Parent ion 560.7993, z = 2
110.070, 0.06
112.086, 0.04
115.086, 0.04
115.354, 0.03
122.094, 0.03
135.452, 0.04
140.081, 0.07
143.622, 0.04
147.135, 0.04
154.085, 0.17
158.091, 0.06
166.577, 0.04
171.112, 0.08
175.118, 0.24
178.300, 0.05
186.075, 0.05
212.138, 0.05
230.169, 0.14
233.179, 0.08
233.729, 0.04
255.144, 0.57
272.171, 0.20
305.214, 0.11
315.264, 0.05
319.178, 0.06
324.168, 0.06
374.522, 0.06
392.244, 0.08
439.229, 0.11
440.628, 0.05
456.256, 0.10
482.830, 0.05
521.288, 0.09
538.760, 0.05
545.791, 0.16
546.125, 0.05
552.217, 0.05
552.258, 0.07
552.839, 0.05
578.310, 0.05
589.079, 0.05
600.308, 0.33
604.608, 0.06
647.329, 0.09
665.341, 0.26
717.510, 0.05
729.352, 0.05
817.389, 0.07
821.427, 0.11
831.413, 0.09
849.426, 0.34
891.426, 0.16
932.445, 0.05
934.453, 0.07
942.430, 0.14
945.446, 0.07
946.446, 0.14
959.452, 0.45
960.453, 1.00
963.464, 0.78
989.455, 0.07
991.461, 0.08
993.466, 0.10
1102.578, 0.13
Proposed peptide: (+304.21)-SEGSPSPR
Confidence in the match: secure, 99%
Could also be: none
PTMs: a TMTpro tag on the N-terminus
Theoretical neutral mass: 1119.5845 Da
Mass error: -0.4 ppm
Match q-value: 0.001
Measured neutral mass: 1119.584 Da
Order not fixed by the main ion series: P5-S6
Identified fragments:
175.118 → y1
272.171 → y2
456.256 → y4
600.308 → y6
729.352 → y7
392.244 → b1
521.288 → b2
578.310 → b3
665.341 → b4
849.426 → b6
158.091 → y1-NH3
255.144 → y2-NH3
439.229 → y4-NH3
647.329 → b4-H2O
831.413 → b6-H2O
821.427 → a6
112.086 → imm(R-NH3)
305.214 → tag ion

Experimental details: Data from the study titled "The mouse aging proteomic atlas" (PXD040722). The sample analysed here came from Mus musculus. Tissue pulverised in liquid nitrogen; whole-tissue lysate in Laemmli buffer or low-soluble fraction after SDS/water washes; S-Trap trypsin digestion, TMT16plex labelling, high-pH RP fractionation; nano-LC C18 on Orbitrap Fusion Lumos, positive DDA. Recorded for this sample: strain: C57BL/6J; genotype: wild type; mixed in run: ages 6, 15, 24 and 30 months. Digestion protease: trypsin. These spectra were measured on Orbitrap Fusion Lumos.